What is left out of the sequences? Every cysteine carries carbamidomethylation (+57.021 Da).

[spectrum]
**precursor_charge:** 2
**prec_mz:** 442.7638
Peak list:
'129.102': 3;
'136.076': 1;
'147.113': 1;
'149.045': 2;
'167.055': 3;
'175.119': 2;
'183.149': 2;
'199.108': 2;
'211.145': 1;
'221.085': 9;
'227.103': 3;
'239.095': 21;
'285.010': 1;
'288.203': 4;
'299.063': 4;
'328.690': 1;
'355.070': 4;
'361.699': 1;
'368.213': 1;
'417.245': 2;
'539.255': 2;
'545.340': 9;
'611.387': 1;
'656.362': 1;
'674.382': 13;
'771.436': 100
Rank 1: IPEKELR
Posterior probability: 99%
Mods: none
Chemical formula: C39H69N11O12
Share of listed intensity explained: 71%
Backbone bonds with an ion: 6 of 6
Stretches of unproven order: none
Ion assignments: 175.119: y(1), 183.149: a(2), 199.108: internal PE-CO, 211.145: b(2), 227.103: internal PE, 288.203: y(2), 328.690: y(5)-H2O(2+), 417.245: y(3), 545.340: y(4), 674.382: y(5), 771.436: y(6)

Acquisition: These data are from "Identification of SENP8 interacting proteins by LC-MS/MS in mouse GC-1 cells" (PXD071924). Taxon: Mus musculus. Sample details: strain: GC-1 spermatogonial cell line; material: cell lysate; extract: anti-Flag immunoprecipitation, in-gel digest. Digestion: trypsin. Instrument: Orbitrap Fusion Lumos. Peaks come from MaxQuant's processed lists, in which most multiply charged fragments are given as 1+.